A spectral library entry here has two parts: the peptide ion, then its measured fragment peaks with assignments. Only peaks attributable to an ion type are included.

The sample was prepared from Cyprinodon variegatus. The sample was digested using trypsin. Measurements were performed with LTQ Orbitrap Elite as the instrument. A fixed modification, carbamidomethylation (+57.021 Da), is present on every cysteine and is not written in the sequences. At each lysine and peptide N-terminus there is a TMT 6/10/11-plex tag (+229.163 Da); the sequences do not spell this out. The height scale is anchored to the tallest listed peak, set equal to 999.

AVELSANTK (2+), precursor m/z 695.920
230.17 999 cleaved tag
273.21 240 a_1
301.21 513 b_1
372.28 146 a_2
376.28 146 y_1
400.28 232 b_2
477.32 80 y_2
501.32 111 a_3
529.32 651 b_3
574.34 36 y_3-17
591.37 158 y_3
614.41 49 a_4
642.40 214 b_4
662.40 93 y_4
729.44 278 b_5
749.43 242 y_5
782.45 40 b_6-18
800.47 66 b_6
862.52 169 y_6
914.52 72 b_7
991.56 106 y_7
1390.83 584 precursor
Estimated probability: 0.99

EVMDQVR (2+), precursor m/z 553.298
101.07 166 imm Q
102.06 70 imm E
104.05 95 imm M
112.09 87 imm R-17
158.09 393 y_1-17
175.12 999 y_1
230.17 778 cleaved tag
257.16 147 y_2-17
274.19 68 y_2
331.22 180 a_1
346.14 78 int. VMD
359.21 392 b_1
375.13 142 int. MDQ
385.22 85 y_3-17
402.25 535 y_3
430.29 95 a_2
458.28 465 b_2
474.20 77 int. VMDQ
589.32 222 b_3
648.31 66 y_5
704.35 798 b_4
747.38 223 y_6
804.41 152 a_5
832.41 149 b_5
1105.59 771 precursor
Estimated probability: 0.98

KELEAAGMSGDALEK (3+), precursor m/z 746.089
230.17 927 cleaved tag
358.74 234 b_2^2
376.28 636 y_1
505.32 370 y_2
587.43 84 b_1
618.40 177 y_3
689.44 219 y_4
774.41 387 b_11^2
809.93 100 b_12^2
861.48 90 y_6
930.60 620 a_4
948.52 174 y_7
958.60 999 b_4
1001.64 339 a_5
1029.63 571 b_5
1100.67 624 b_6
1157.69 892 b_7
1389.69 92 y_12-18
Estimated probability: 0.99

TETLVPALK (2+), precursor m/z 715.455
230.17 781 cleaved tag
303.22 74 a_1
331.22 99 b_1
376.28 267 y_1
432.27 73 a_2
460.26 226 b_2
489.36 135 y_2
533.31 111 a_3
560.40 33 y_3
561.31 562 b_3
646.40 216 a_4
656.38 82 b_4-18
657.45 999 y_4
674.39 684 b_4
745.46 61 a_5
756.51 86 y_5
773.46 429 b_5
941.55 37 b_7
1429.90 234 precursor
Estimated probability: 0.99

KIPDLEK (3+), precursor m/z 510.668
230.17 999 cleaved tag
350.76 57 b_2^2
376.28 477 y_1
505.32 126 y_2
559.43 388 a_1
587.43 559 b_1
618.40 233 y_3
672.52 487 a_2
733.43 88 y_4
830.48 482 y_5
912.58 464 b_4
943.56 59 y_6
1529.99 463 precursor
Estimated probability: 0.99

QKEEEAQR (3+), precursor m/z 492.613
101.07 132 imm Q
102.05 69 imm E
112.09 86 imm R-17
158.09 130 y_1-17
175.12 537 y_1
230.17 530 cleaved tag
330.23 200 a_1
358.23 429 b_1
374.21 165 y_3
503.26 138 y_4
632.30 112 y_5
761.34 84 y_6
816.53 73 a_3
844.53 223 b_3
945.58 223 a_4
973.57 367 b_4
1074.62 395 a_5
1102.61 512 b_5
1118.59 128 y_7
1145.66 140 a_6
1173.65 101 b_6
1475.82 999 precursor
Estimated probability: 0.99